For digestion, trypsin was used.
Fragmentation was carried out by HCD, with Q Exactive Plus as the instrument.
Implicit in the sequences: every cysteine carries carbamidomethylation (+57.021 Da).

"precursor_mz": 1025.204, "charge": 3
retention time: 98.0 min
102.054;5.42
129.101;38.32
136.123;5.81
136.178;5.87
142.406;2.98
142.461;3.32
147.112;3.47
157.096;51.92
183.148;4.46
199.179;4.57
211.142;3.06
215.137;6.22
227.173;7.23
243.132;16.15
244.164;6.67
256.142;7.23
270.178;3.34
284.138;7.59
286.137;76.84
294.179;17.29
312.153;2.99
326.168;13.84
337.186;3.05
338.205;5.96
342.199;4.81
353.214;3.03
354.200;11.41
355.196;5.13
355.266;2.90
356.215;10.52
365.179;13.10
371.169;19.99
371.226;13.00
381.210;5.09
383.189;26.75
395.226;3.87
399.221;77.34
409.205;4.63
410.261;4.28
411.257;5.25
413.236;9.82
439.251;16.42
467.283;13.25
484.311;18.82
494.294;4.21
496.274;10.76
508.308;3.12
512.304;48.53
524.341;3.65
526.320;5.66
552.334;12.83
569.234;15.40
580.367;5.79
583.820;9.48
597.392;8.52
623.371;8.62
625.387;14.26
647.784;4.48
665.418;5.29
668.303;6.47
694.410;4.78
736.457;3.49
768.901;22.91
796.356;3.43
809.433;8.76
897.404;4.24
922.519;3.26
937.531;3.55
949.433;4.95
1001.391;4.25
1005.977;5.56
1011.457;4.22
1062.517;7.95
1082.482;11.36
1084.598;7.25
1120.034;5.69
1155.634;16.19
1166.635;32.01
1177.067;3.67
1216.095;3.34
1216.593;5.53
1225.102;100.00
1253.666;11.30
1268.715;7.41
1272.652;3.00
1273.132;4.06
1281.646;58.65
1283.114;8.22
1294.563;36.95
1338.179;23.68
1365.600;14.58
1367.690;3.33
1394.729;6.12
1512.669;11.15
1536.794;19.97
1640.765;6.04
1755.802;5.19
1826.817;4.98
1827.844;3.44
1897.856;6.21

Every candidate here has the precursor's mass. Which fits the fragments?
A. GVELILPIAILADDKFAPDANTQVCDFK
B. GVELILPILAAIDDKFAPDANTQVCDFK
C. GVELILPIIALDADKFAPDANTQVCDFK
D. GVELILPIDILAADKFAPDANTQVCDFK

GVELILPIDILAADKFAPDANTQVCDFK, option D. b and y ions matched in the spectrum: 25 for A, 25 for B, 26 for C and 30 for D.

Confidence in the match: confident
Explained peaks: E immonium 102.05, a2 129.10, y1 147.11, b2 157.10, int. LP-CO 183.15, int. LI-CO 199.18, int. LP 211.14, int. EL-CO 215.14, int. LI 227.17, int. EL 243.13, b3 286.14, y2 294.18, int. PID 326.17, int. ELI-H2O 338.21, int. VEL 342.20, int. ELI 356.22, a4 371.23, b4-H2O 381.21, b4 399.22, y3 409.21, int. DILA 413.24, int. LPID 439.25, a5 484.31, b5-H2O 494.29, b5 512.30, int. PIDIL 552.33, y4 569.23, a6 597.39, int. PIDILA 623.37, b6 625.39, y11^2+ 647.78, y5 668.30, y6 796.36, y7 897.40, y17^2+ 949.43, y18^2+ 1005.98, y8 1011.46, y19^2+ 1062.52, y9 1082.48, y20^2+ 1120.03, y22-H2O^2+ 1216.10, y22-NH3^2+ 1216.59, y22^2+ 1225.10, y23-NH3^2+ 1273.13, y23^2+ 1281.65, y11 1294.56, y24^2+ 1338.18, y12 1365.60, y25^2+ 1394.73, y13 1512.67, y14 1640.77, y15 1755.80, y16 1826.82, y17 1897.86